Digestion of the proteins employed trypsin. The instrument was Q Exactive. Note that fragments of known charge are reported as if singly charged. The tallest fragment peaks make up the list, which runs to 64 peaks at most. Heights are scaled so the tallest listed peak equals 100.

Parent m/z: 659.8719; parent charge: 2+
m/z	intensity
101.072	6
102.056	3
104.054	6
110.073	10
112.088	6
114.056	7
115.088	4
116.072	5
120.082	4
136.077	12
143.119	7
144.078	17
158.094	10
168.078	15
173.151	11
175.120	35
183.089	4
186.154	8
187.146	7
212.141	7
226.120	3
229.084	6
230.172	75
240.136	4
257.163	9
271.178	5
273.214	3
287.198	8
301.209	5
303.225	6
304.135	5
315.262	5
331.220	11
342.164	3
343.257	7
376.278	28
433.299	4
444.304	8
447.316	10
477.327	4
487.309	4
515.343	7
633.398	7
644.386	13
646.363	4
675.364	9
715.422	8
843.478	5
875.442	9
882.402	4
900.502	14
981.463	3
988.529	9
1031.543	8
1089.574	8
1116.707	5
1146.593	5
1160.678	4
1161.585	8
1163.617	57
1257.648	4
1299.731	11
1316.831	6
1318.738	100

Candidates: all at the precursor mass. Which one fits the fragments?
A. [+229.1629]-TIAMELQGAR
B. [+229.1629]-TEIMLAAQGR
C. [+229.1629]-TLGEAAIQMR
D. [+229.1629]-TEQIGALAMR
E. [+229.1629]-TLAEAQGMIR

Result: E, [+229.1629]-TLAEAQGMIR.

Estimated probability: 0.99
Interpreted peaks: Imm-Q at 101.072 | Imm-E at 102.056 | Imm-M at 104.054 | Imm-R-NH3 at 112.088 | y1-NH3+ at 158.094 | y1+ at 175.120 | cleaved tag at 230.172 | y2-NH3+ at 271.178 | a1+ at 303.225 | b1+ at 331.220 | b2+ at 444.304 | b3+ at 515.343 | b4+ at 644.386 | y6+ at 675.364 | b5+ at 715.422 | b6+ at 843.478 | y8+ at 875.442 | b7+ at 900.502 | y9+ at 988.529 | b8+ at 1031.543 | prec+ at 1318.738